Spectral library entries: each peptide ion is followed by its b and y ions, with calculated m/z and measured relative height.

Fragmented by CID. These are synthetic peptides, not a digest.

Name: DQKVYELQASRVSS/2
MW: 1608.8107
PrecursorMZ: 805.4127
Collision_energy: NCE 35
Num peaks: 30
244.0928 30 b2
372.1878 70 b3
438.7267 10 b7 2+
448.2514 140 y4
471.2562 270 b4
488.7565 30 y9 2+
502.7560 30 b8 2+
535.2834 200 y5
538.2745 40 b9 2+
570.2882 10 y10 2+
606.3206 290 y6
619.8224 10 y11 2+
634.3195 110 b5
659.8411 440 b11 2+
683.8699 330 y12 2+
709.3754 430 b12 2+
734.3792 300 y7
747.8992 999 y13 2+
752.8914 619 b13 2+
763.3621 120 b6
847.4632 330 y8
876.4462 90 b7
976.5058 260 y9
1004.5048 90 b8
1075.5419 80 b9
1139.5691 939 y10
1162.5739 50 b10
1238.6376 400 y11
1318.6750 40 b11
1366.7325 30 y12

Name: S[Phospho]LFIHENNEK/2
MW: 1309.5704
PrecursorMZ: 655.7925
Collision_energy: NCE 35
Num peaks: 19
276.1554 40 y2
281.0897 130 b2
385.6750 180 y6 2+
390.1983 80 y3
428.1581 779 b3
442.2170 220 y7 2+
504.2412 180 y4
515.7513 909 y8 2+
541.2422 60 b4
572.2933 579 y9 2+
633.2839 460 y5
678.3011 110 b5
770.3428 999 y6
807.3437 90 b6
883.4268 599 y7
921.3866 40 b7
1030.4952 50 y8
1035.4296 30 b8
1164.4722 90 b9

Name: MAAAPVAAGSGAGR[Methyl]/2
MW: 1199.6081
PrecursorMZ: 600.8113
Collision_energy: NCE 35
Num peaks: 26
203.0849 40 b2
246.1561 20 y2
274.1220 220 b3
317.1932 110 y3
345.1591 220 b4
374.2146 60 y4
428.7354 180 y10 2+
442.2119 10 b5
461.2467 50 y5
464.2540 70 y11 2+
499.7725 50 y12 2+
518.2681 190 y6
535.2911 10 y13 2+
541.2803 60 b6
589.3052 120 y7
612.3174 60 b7
660.3423 90 y8
683.3545 140 b8
740.3760 40 b9
759.4108 20 y9
827.4080 50 b10
856.4636 999 y10
884.4294 20 b11
927.5007 50 y11
955.4666 20 b12
998.5378 40 y12

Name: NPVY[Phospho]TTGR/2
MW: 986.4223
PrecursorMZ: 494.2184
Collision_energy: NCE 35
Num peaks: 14
175.1190 80 y1
212.1030 50 b2
232.1404 70 y2
311.1714 90 b3
333.1881 50 y3
388.6706 290 y6 2+
434.2358 80 y4
437.1969 999 y7 2+
554.2010 50 b4
655.2487 20 b5
677.2654 360 y5
776.3339 90 y6
813.3179 70 b7
873.3866 10 y7

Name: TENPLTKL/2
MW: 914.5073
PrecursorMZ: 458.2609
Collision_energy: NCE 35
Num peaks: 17
132.1019 20 y1
231.0975 509 b2
260.1969 90 y2
286.1943 20 y5 2+
343.2158 80 y6 2+
345.1405 130 b3
361.2445 110 y3
392.7136 180 b7 2+
407.7371 20 y7 2+
442.1932 20 b4
474.3286 20 y4
555.2773 80 b5
571.3813 470 y5
656.3250 190 b6
685.4243 999 y6
784.4199 140 b7
814.4669 10 y7

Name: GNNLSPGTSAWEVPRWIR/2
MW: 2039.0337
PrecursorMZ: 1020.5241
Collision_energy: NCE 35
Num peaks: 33
399.1987 40 b4
474.2823 180 y3
486.2307 60 b5
606.8354 40 y9 2+
640.3049 40 b7
650.3515 60 y10 2+
700.8753 100 y11 2+
727.4362 360 y5
729.3860 220 y12 2+
741.3526 40 b8
777.9124 959 y13 2+
821.4285 519 y14 2+
826.5046 999 y6
828.3846 160 b9
876.9263 60 b16 2+
877.9705 380 y15 2+
899.4218 20 b10
933.4683 40 b17 2+
934.9919 300 y16 2+
955.5472 140 y7
1085.5011 20 b11
1141.6265 120 y8
1212.6637 100 y9
1214.5437 120 b12
1299.6957 100 y10
1313.6121 80 b13
1400.7433 40 y11
1457.7648 40 y12
1554.8176 240 y13
1566.7660 120 b15
1641.8496 40 y14
1752.8452 60 b16
1865.9293 380 b17

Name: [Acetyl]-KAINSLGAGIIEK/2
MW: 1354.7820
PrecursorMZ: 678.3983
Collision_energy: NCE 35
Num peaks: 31
242.1499 120 b2
276.1554 100 y2
355.2340 200 b3
389.2395 190 y3
399.2294 10 b8 2+
400.7475 20 y8 2+
427.7402 20 b9 2+
469.2769 70 b4
484.2822 10 b10 2+
501.2849 20 y10 2+
502.3235 70 y4
540.8242 40 b11 2+
556.3090 60 b5
557.8270 40 y11 2+
559.3450 210 y5
593.3455 80 y12 2+
605.3455 30 b12 2+
630.3821 170 y6
669.3930 500 b6
687.4036 739 y7
726.4145 60 b7
797.4516 70 b8
800.4876 470 y8
854.4730 100 b9
887.5197 609 y9
967.5571 160 b10
1001.5626 999 y10
1080.6411 150 b11
1114.6466 340 y11
1185.6837 400 y12
1209.6837 150 b12

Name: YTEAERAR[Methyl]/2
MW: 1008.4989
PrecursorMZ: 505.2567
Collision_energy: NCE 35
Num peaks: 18
189.1346 480 y1
260.1717 190 y2
265.1183 240 b2
308.6799 999 y5 2+
373.2012 470 y6 2+
375.6745 230 b6 2+
394.1609 180 b3
411.1931 40 b7 2+
416.2728 699 y3
423.7250 709 y7 2+
465.1980 519 b4
545.3154 50 y4
594.2406 130 b5
616.3525 310 y5
745.3951 70 y6
750.3417 180 b6
821.3788 539 b7
846.4428 10 y7

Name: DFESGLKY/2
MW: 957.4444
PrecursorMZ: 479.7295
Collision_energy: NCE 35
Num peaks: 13
182.0812 609 y1
263.1026 539 b2
310.1761 470 y2
348.6818 30 y6 2+
389.1925 110 b7 2+
392.1452 300 b3
422.2160 40 y7 2+
423.2602 80 y3
536.1987 40 b5
567.3137 689 y5
649.2828 809 b6
696.3563 999 y6
777.3777 799 b7

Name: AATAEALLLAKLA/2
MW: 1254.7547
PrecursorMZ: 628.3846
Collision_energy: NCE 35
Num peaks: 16
203.1390 50 y2
331.2340 50 y3
402.2711 40 y4
444.2089 10 b5
471.3051 260 y9 2+
515.3552 90 y5
527.3188 539 b11 2+
583.8608 999 b12 2+
592.8661 20 y12 2+
741.5233 70 y7
812.5604 10 y8
854.4982 90 b9
925.5353 230 b10
1012.6401 20 y10
1053.6302 320 b11
1166.7144 10 b12

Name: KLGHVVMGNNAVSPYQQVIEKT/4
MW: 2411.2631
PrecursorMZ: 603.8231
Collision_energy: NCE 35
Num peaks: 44
248.1605 50 y2
317.7054 40 b6 2+
350.8553 30 b10 3+
359.2107 40 y6 2+
374.5343 180 b11 3+
377.2031 60 y3
383.2256 20 b7 2+
407.5571 250 b12 3+
423.2400 20 y7 2+
436.2667 10 b4
436.5678 380 b13 3+
468.7578 50 b9 2+
490.2871 170 y4
504.7717 20 y8 2+
523.2732 60 b15 3+
525.7793 240 b10 2+
535.3351 20 b5
553.2980 300 y9 2+
561.2979 380 b11 2+
565.9594 140 b16 3+
589.3555 120 y5
596.8140 50 y10 2+
608.6456 100 b17 3+
610.8320 180 b12 2+
634.4035 20 b6
641.6683 170 b18 3+
646.3483 80 y11 2+
654.3481 559 b13 2+
679.3630 230 b19 3+
702.8745 70 b14 2+
717.4141 90 y6
722.3773 519 b20 3+
724.3687 10 y20 3+
762.0634 20 y21 3+
765.4440 999 b7
784.4061 120 b15 2+
845.4727 40 y7
848.4354 60 b16 2+
912.4647 150 b17 2+
961.9989 130 b18 2+
1018.5410 60 b19 2+
1083.0623 150 b20 2+
1105.5887 80 y9
1192.6208 100 y10

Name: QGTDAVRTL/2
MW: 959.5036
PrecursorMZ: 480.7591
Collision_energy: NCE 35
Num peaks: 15
186.0873 40 b2
233.1496 180 y2
287.1350 30 b3
364.6879 10 b7 2+
388.2191 50 y7 2+
389.2507 999 y3
402.1619 70 b4
415.2118 80 b8 2+
488.3191 689 y4
559.3562 300 y5
572.2675 40 b6
674.3832 150 y6
728.3686 40 b7
775.4308 80 y7
832.4523 20 y8

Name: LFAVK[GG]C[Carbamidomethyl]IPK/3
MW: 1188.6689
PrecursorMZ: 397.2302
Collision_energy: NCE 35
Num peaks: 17
147.1128 20 y1
244.1656 150 y2
261.1598 180 b2
332.1969 50 b3
337.2052 20 b5 2+
357.2496 30 y3
380.2127 140 y5 2+
417.2206 30 b6 2+
429.7469 80 y6 2+
431.2653 60 b4
465.2655 999 y7 2+
473.7626 20 b7 2+
517.2803 90 y4
522.2889 20 b8 2+
538.7997 250 y8 2+
759.4182 20 y5
833.4338 10 b6